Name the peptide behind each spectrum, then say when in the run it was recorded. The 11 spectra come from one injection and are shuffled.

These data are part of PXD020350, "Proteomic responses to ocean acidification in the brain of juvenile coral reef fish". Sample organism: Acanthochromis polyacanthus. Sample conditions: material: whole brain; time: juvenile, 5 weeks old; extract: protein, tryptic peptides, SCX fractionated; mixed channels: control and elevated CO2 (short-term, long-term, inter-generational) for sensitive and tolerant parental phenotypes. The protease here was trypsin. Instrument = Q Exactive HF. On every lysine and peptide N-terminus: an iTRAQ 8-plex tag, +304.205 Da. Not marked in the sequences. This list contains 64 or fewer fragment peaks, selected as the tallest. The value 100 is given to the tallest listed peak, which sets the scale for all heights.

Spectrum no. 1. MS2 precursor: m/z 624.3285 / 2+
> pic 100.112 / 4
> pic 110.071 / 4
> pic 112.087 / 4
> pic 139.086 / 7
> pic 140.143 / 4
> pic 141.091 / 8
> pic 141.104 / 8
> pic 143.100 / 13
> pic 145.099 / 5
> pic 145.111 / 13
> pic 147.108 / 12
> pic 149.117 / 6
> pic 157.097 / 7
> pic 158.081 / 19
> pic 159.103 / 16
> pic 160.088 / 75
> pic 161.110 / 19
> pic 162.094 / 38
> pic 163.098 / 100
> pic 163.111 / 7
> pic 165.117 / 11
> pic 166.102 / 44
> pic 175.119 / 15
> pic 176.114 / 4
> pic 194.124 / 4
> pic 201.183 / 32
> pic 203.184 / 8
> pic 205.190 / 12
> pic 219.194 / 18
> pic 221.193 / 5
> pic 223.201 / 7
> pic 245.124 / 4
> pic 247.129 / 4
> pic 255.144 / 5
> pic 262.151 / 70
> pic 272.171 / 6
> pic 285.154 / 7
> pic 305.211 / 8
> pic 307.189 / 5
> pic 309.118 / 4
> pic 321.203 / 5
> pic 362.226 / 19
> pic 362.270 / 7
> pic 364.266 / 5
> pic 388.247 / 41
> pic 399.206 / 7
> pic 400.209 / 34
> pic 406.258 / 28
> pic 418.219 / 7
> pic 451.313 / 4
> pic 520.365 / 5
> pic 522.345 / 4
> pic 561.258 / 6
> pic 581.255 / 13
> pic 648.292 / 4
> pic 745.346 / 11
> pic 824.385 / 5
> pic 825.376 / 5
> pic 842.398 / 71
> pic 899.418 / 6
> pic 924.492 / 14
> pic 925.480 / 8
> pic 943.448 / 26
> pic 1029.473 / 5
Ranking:
1. TPPSPSDSR - high, 99%
Marked peaks: immonium R-NH3 (112.087), y1 (175.119), y2-NH3 (245.124), y2 (262.151), cleaved tag (305.211), b1 (406.258), y5 (561.258), internal PPSPSD (581.255), y6 (648.292), y7 (745.346), y8-H2O (824.385), y8-NH3 (825.376), y8 (842.398)
RT: 8.9 min

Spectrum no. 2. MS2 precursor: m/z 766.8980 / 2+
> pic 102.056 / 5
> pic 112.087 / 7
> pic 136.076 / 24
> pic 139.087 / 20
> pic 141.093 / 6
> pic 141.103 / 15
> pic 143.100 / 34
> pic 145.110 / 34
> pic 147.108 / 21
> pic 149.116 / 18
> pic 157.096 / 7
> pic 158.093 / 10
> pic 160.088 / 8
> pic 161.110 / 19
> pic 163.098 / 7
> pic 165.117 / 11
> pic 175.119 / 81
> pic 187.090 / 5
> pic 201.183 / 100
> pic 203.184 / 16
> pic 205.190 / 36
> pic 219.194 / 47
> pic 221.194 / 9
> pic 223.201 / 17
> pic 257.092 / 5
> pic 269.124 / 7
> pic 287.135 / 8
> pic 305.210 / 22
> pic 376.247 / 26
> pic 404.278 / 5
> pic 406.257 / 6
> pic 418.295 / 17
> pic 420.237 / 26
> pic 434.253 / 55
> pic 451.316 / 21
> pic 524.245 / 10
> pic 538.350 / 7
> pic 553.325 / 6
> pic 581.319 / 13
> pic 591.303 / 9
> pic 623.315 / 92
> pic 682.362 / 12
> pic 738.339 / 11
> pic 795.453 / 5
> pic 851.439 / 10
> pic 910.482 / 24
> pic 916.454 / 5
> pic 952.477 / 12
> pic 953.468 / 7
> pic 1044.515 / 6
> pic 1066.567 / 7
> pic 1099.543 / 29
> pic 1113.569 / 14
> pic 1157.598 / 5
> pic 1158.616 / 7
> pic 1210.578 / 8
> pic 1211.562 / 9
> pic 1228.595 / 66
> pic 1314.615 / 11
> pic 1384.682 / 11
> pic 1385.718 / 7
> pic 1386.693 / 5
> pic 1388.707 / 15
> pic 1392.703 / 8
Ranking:
1. EFTIDVGYER - high, 99%
Marked peaks: immonium E (102.056), immonium R-NH3 (112.087), immonium Y (136.076), y1-NH3 (158.093), y1 (175.119), y2-NH3 (287.135), cleaved tag (305.210), a1 (406.257), b1 (434.253), y4 (524.245), a2 (553.325), b2 (581.319), y5 (623.315), b3 (682.362), y6 (738.339), b4 (795.453), y7 (851.439), b5 (910.482), y8 (952.477), b7 (1066.567), y9 (1099.543)
RT: 26.8 min

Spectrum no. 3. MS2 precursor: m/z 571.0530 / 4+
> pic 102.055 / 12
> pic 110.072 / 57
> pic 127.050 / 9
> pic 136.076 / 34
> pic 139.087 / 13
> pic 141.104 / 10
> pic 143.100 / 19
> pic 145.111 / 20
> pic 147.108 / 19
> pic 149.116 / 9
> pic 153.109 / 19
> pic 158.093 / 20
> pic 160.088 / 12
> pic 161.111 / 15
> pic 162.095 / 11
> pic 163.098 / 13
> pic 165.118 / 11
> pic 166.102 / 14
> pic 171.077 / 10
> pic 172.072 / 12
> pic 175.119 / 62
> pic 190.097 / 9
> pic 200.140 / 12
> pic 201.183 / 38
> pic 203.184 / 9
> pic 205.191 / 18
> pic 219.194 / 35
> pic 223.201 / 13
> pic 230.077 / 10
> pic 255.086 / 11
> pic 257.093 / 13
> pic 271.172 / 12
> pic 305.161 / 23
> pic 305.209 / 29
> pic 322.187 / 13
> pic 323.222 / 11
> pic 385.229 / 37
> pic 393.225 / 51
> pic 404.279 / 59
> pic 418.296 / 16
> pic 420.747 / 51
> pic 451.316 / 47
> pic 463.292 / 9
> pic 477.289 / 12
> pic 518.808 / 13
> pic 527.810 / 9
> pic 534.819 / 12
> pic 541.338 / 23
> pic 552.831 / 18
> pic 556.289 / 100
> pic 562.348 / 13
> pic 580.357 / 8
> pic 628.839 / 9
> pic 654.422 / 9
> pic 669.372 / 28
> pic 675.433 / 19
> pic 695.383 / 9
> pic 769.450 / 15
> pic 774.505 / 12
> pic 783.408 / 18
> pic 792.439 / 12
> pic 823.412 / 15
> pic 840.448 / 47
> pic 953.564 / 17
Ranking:
1. VHLDAITSDNAGNIYAFR - high, 99%
Marked peaks: immonium H (110.072), immonium Y (136.076), y1-NH3 (158.093), internal GN (172.072), y1 (175.119), internal DN (230.077), b2++ (271.172), y2-NH3 (305.161), y2 (322.187), b4++ (385.229), y3 (393.225), b1 (404.279), b5++ (420.747), b6++ (477.289), b7-H2O++ (518.808), b7++ (527.810), b2 (541.338), y4 (556.289), b9++ (628.839), b3 (654.422), y5 (669.372), b4 (769.450), y6 (783.408), y7-NH3 (823.412), y7 (840.448), b6 (953.564)
RT: 28.6 min

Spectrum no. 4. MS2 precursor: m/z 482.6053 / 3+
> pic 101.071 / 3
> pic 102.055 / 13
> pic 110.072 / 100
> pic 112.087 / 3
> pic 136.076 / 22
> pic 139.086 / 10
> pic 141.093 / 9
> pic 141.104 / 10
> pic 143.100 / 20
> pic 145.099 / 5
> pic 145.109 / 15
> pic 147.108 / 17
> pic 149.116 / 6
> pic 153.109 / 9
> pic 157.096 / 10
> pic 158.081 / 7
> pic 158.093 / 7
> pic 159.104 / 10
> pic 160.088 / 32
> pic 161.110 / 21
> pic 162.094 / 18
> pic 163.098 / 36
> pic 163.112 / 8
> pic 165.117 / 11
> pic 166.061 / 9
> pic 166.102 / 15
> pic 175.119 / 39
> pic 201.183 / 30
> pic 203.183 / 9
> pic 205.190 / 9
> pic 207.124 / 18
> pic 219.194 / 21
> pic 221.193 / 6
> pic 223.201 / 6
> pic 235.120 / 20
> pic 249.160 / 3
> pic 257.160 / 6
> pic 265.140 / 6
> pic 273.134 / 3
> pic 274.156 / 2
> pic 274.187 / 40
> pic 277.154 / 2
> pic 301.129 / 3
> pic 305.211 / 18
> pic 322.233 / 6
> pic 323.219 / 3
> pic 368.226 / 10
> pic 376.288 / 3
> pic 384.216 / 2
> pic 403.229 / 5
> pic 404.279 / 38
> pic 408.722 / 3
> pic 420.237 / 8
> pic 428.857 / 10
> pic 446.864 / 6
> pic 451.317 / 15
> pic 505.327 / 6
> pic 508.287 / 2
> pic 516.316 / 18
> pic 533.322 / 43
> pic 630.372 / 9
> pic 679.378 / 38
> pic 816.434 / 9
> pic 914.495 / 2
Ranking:
1. VEPHYIEVR - high, 99%
Marked peaks: immonium E (102.055), immonium H (110.072), immonium R-NH3 (112.087), immonium Y (136.076), y1-NH3 (158.093), y1 (175.119), internal PH-CO (207.124), internal PH (235.120), internal YI-CO (249.160), y2-NH3 (257.160), internal HY-CO (273.134), y2 (274.187), internal YI (277.154), internal HY (301.129), cleaved tag (305.211), a1 (376.288), b4++ (384.216), y3 (403.229), b1 (404.279), y6++ (408.722), a2 (505.327), y4 (516.316), b2 (533.322), b3 (630.372), y5 (679.378), y6 (816.434)
RT: 16.5 min

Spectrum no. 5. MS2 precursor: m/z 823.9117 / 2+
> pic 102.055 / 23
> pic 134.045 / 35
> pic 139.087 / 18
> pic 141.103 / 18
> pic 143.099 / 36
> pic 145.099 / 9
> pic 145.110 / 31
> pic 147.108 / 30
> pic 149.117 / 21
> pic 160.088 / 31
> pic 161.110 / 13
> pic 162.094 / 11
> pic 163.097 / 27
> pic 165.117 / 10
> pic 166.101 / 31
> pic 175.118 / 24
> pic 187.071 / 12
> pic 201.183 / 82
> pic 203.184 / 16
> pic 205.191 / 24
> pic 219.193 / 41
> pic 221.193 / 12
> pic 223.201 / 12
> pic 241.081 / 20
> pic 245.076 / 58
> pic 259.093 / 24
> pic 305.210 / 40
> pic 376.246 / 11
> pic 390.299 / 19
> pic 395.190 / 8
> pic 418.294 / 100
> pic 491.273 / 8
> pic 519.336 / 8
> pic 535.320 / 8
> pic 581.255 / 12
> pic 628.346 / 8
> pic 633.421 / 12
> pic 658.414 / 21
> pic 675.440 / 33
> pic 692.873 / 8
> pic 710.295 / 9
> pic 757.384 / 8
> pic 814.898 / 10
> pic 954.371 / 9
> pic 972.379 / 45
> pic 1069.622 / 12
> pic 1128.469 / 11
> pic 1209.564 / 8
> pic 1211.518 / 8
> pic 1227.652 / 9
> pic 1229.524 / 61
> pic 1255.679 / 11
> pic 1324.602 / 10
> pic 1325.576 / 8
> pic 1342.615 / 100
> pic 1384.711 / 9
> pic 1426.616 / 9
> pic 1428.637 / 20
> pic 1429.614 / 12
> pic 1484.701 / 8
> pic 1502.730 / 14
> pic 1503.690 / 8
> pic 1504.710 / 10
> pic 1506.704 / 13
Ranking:
1. ITRPPAEGEEED - high, 99%
Marked peaks: immonium E (102.055), y1 (134.045), y2-H2O (245.076), cleaved tag (305.210), a1 (390.299), internal PPAE (395.190), b1 (418.294), b2 (519.336), b7++ (535.320), internal PPAEGE (581.255), b9++ (628.346), b3-NH3 (658.414), b3 (675.440), b10++ (692.873), b11++ (757.384), precursor-H2O++ (814.898), y9-H2O (954.371), y9 (972.379), b7 (1069.622), y10 (1128.469), y11-H2O (1211.518), y11 (1229.524), b9 (1255.679), b10 (1384.711)
RT: 14.8 min

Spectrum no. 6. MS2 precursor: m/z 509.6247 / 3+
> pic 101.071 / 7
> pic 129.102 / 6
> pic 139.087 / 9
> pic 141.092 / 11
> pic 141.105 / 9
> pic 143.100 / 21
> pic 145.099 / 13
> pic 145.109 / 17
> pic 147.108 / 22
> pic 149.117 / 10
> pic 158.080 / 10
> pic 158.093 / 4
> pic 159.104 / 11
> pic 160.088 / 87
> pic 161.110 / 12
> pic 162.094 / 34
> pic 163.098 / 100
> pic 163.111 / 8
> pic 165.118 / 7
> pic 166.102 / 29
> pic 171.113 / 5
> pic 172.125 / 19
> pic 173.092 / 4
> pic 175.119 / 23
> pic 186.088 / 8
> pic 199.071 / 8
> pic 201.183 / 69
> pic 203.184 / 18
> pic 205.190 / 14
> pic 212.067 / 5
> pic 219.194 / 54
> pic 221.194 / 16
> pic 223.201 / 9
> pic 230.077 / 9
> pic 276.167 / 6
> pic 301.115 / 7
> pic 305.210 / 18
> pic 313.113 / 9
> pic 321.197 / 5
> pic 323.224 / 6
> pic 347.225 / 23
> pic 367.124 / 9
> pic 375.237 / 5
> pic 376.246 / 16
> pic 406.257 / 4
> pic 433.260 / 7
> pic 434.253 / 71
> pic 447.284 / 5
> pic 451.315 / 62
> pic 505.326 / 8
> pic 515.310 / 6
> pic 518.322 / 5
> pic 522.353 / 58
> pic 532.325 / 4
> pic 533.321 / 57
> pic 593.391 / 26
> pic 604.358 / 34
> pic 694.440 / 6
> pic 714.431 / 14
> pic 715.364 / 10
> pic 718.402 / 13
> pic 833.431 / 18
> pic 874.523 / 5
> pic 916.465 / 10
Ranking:
1. EVANDTAAK - high, 99%
Marked peaks: internal AND (301.115), cleaved tag (305.210), a1 (406.257), b1 (434.253), y1 (451.315), a2 (505.326), b2-H2O (515.310), y2 (522.353), b2 (533.321), y3 (593.391), b3 (604.358), y4 (694.440), b4 (718.402), b5 (833.431), b6-H2O (916.465)
RT: 11.3 min

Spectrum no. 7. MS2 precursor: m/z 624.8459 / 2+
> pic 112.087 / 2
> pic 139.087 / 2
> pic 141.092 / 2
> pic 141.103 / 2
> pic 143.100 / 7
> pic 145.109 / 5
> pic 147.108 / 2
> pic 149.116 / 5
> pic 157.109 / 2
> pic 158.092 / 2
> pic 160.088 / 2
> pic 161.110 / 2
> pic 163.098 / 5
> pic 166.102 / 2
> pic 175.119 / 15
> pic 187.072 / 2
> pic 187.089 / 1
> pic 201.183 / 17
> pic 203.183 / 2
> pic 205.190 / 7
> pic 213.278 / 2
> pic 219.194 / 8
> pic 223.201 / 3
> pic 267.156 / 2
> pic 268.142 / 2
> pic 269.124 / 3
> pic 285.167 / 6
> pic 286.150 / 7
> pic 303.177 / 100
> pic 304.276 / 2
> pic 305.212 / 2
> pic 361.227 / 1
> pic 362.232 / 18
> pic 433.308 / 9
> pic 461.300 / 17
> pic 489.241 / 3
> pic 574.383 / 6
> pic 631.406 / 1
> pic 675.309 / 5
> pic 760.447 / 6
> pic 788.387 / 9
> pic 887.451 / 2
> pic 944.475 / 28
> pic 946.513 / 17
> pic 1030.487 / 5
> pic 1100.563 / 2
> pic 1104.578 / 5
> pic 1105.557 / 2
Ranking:
1. GVLGEADQR - high, 99%
Marked peaks: immonium R-NH3 (112.087), y1-H2O (157.109), y1-NH3 (158.092), y1 (175.119), internal GE (187.072), y2-H2O (285.167), y2-NH3 (286.150), y2 (303.177), cleaved tag (305.212), b1 (362.232), a2 (433.308), b2 (461.300), y4 (489.241), b3 (574.383), b4 (631.406), y6 (675.309), b5 (760.447), y7 (788.387), y8 (887.451), b7 (946.513)
RT: 14.6 min

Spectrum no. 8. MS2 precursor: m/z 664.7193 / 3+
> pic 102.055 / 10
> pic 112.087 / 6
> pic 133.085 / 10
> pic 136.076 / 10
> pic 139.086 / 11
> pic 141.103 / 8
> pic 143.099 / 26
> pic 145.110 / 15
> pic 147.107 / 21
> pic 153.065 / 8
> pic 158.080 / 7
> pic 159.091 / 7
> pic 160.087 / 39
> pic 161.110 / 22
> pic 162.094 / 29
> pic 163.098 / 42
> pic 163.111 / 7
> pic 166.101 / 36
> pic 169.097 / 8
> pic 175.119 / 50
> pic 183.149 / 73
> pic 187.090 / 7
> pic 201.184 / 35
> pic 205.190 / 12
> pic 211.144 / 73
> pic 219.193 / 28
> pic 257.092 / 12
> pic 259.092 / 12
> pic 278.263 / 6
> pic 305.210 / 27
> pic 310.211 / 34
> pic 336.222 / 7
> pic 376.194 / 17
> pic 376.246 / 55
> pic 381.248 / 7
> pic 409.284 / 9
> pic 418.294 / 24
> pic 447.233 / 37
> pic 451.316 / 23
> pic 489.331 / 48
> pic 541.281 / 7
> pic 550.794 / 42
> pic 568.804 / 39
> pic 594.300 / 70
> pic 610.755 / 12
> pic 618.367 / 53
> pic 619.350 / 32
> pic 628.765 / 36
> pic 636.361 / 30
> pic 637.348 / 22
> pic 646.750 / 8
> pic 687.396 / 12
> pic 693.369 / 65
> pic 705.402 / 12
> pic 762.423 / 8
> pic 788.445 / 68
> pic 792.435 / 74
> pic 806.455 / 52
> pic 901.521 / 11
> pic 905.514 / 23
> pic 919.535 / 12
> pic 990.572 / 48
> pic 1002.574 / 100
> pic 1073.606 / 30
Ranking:
1. ALESTIAPIVVFASNR - high, 99%
Marked peaks: immonium E (102.055), immonium R-NH3 (112.087), internal AP-CO (141.103), internal AP (169.097), y1 (175.119), internal PI-CO (183.149), internal PI (211.144), cleaved tag (305.210), internal PIV (310.211), y3 (376.194), b1 (376.246), internal APIV (381.248), y4 (447.233), b2 (489.331), y5 (594.300), b3 (618.367), b4-H2O (687.396), y6 (693.369), b4 (705.402), b5-H2O (788.445), y7 (792.435), b5 (806.455), b6-H2O (901.521), y8 (905.514), b6 (919.535), b7 (990.572), y9 (1002.574), y10 (1073.606)
RT: 39.7 min

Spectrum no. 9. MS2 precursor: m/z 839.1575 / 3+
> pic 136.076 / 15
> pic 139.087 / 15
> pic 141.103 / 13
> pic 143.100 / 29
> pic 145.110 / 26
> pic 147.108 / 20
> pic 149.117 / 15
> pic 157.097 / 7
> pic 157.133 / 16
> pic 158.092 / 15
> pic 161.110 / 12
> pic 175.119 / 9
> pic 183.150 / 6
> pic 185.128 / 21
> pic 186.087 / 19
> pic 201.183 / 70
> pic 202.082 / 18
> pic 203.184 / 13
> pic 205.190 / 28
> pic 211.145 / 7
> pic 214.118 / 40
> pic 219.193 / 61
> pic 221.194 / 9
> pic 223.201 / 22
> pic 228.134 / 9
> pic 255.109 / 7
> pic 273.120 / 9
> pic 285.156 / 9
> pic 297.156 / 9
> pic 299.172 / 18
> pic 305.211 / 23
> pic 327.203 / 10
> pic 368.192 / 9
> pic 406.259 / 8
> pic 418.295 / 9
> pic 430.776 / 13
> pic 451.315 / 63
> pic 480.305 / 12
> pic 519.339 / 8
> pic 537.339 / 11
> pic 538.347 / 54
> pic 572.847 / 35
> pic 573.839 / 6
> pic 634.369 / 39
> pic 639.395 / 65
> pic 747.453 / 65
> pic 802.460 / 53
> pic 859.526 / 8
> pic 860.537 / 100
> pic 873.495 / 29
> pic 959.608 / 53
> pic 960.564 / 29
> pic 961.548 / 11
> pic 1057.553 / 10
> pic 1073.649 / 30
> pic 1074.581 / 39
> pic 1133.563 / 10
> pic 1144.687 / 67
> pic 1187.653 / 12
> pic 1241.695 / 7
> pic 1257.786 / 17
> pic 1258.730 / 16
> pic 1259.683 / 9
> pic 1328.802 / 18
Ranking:
1. TLDLLVNAIAINSAYTSK - high, 99%
Marked peaks: immonium Y (136.076), internal AI-CO (157.133), internal NA-CO (158.092), internal AI (185.128), internal NA (186.087), internal NS (202.082), internal VN (214.118), internal IN (228.134), internal NSA-H2O (255.109), internal NSA (273.120), internal VNA (285.156), internal NAI (299.172), cleaved tag (305.211), internal LVN (327.203), b1 (406.259), y1 (451.315), b2 (519.339), y2 (538.347), b3 (634.369), y3 (639.395), b4 (747.453), y4 (802.460), b5 (860.537), y5 (873.495), b6 (959.608), y7-NH3 (1057.553), b7 (1073.649), y7 (1074.581), b8 (1144.687), y8 (1187.653), b10 (1328.802)
RT: 43.3 min

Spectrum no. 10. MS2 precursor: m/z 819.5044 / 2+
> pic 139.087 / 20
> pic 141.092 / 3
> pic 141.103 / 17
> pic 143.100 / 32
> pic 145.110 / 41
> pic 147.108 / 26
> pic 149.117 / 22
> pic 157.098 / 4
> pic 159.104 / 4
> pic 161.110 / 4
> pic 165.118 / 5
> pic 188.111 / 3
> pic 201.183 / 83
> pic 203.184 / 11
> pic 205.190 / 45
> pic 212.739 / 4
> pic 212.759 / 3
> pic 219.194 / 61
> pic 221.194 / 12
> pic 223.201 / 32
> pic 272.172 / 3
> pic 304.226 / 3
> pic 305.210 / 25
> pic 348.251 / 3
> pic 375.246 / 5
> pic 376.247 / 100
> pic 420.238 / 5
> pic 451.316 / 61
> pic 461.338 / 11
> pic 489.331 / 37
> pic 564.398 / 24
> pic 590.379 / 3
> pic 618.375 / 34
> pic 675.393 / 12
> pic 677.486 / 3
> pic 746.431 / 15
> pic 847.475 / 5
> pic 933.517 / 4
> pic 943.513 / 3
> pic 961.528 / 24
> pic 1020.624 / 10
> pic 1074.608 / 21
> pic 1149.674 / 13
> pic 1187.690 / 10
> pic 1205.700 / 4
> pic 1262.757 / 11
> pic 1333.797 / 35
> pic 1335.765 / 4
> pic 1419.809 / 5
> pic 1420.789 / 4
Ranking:
1. AIEGATNIIK - high, 99%
Marked peaks: cleaved tag (305.210), a1 (348.251), b1 (376.247), y1 (451.316), a2 (461.338), b2 (489.331), y2 (564.398), a3 (590.379), b3 (618.375), b4 (675.393), y3 (677.486), b5 (746.431), b6 (847.475), b7-H2O (943.513), b7 (961.528), y7 (1020.624), b8 (1074.608), y8 (1149.674), b9 (1187.690), y9 (1262.757)
RT: 23.6 min

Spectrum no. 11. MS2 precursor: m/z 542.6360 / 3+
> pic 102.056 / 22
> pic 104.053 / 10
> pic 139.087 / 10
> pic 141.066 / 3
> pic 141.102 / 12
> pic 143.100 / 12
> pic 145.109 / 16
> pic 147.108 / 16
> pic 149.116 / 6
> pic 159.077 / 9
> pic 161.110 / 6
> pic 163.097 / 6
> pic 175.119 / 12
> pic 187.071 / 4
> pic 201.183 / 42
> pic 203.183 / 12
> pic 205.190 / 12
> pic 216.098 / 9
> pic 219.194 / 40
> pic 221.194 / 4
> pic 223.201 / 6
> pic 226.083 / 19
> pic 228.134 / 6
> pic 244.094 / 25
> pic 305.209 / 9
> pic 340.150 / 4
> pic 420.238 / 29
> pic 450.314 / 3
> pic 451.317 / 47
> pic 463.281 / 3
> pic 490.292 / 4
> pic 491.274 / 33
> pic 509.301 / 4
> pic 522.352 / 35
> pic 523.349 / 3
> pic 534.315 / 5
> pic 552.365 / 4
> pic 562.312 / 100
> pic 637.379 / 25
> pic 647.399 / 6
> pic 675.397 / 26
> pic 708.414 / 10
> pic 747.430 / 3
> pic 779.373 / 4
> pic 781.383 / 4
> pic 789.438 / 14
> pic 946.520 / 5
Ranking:
1. DAAINEADAK - high, 99%
Marked peaks: immonium E (102.056), internal AD-CO (159.077), internal AD (187.071), internal NE-CO (216.098), internal NE-H2O (226.083), internal IN (228.134), internal NE (244.094), cleaved tag (305.209), b1 (420.238), y1 (451.317), a2 (463.281), b2 (491.274), y2 (522.352), a3 (534.315), b3 (562.312), y3 (637.379), a4 (647.399), b4 (675.397), y4 (708.414), b5 (789.438)
RT: 15.1 min